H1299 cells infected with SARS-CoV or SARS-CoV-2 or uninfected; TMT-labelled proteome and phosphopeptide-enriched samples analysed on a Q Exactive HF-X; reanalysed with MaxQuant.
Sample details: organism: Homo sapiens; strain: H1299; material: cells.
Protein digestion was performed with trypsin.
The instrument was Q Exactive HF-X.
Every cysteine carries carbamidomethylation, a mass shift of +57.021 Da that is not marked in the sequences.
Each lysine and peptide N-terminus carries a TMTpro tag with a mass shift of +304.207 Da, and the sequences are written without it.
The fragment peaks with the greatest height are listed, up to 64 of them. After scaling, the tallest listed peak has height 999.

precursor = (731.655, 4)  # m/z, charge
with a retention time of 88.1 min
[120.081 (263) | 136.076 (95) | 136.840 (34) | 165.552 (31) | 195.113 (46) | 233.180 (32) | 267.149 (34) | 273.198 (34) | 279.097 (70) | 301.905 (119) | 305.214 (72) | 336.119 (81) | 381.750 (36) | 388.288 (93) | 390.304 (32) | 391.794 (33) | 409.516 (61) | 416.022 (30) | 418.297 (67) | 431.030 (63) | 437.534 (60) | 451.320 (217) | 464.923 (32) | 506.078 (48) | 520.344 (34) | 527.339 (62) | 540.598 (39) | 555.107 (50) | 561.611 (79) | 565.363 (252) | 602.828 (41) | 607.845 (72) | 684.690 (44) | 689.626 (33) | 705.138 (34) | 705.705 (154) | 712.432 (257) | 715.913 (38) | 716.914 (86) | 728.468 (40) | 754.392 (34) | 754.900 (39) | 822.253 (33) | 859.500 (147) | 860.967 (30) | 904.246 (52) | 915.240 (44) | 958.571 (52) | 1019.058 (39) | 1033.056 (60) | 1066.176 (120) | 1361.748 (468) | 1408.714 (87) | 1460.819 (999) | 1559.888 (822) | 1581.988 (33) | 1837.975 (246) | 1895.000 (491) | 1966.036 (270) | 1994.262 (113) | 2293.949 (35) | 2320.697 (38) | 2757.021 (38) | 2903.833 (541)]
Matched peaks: {"451.32": "y1+ +K", "565.36": "y2+ +N", "712.43": "y3+ +F", "859.50": "y4+ +F", "958.57": "y5+ +V", "418.30": "b1+ +L", "607.85": "b9++", "1361.75": "b10+ +F", "1460.82": "b11+ +V", "1559.89": "b12+ +V", "1837.98": "b14+ +YD", "1895.00": "b15+ +G", "1966.04": "b16+ +A", "1033.06": "b17++ +V", "390.30": "a1+", "279.10": "int(YD)", "336.12": "int(YDG)", "120.08": "imm(F)", "136.08": "imm(Y)", "305.21": "intact tag"}
Peptide call: LPNRVDGTGFVVYDGAVFFNK
P(correct): 99%
Mods: only the fixed ones
Formula: C124[13C]14H209N29[15N]4O36
Calculated monoisotopic mass: 2922.5889 Da
Explained intensity: 64%
Bonds covered: 12 of 20
Precursor neutral mass: 2922.591 Da